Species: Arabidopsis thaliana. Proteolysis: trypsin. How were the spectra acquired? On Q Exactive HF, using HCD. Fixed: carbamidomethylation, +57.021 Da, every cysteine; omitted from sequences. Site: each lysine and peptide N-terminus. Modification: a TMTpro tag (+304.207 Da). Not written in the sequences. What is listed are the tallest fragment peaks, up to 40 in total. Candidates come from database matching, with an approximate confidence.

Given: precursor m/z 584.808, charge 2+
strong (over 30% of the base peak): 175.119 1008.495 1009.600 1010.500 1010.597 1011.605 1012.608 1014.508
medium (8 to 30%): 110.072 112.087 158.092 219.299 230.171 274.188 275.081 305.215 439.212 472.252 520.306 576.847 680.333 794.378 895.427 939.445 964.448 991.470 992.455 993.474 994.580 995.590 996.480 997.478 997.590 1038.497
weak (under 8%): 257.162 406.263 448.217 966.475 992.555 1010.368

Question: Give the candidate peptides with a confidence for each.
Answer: TNCNTVR
Est. probability: 0.99

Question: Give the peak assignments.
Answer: R-NH3 immonium at 112.087, y1-NH3+ at 158.092, y1+ at 175.119, y2-NH3+ at 257.162, y2+ at 274.188, intact tag at 305.215, b1+ at 406.263, y4-NH3+ at 472.252, b2+ at 520.306, b3+ at 680.333, b4+ at 794.378, b5+ at 895.427

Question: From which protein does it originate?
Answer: Non-specific lipid-transfer protein 2 (LTP2, Q9S7I3), residues 112 to 118 (not unique: other genes encoding it, 1).